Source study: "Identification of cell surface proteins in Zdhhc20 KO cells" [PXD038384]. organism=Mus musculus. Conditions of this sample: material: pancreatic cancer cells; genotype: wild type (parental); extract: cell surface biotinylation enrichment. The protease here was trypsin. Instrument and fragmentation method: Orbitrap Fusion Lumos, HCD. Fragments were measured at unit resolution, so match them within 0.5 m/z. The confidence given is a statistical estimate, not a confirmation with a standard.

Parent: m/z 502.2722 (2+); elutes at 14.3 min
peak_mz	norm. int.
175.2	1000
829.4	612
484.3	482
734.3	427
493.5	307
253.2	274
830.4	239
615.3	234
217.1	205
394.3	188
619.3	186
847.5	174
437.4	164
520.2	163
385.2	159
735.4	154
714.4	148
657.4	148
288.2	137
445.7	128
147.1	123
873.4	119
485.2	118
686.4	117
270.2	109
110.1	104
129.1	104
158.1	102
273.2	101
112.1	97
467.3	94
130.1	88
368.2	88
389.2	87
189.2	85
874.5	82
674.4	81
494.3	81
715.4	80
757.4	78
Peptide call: LRDVMVDR
Match probability: 0.99
Formula: C41H74N14O13S | Monoisotopic mass: 1002.5280 Da | Share of listed intensity explained: 74% | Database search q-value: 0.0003 | Protein match: Tyrosine-protein kinase receptor UFO (Axl, Q00993) | Protein positions: 520-527 | Taxon: Mus musculus | Residues the ladder does not order: none
Labelled peaks:
- 175.2: y1
- 829.4: b7
- 484.3: b4
- 734.3: y6
- 493.5: precursor-H2O++
- 253.2: b2-NH3
- 830.4: b7 iso1
- 615.3: b5
- 619.3: y5
- 520.2: y4
- 385.2: b3
- 735.4: y6 iso1
- 714.4: b6
- 445.7: y7++
- 873.4: y7-NH3
- 485.2: b4 iso1
- 686.4: a6
- 270.2: b2
- 158.1: y1-NH3
- 467.3: b4-NH3
- 368.2: b3-NH3
- 389.2: y3
- 874.5: y7-NH3 iso1
- 715.4: b6 iso1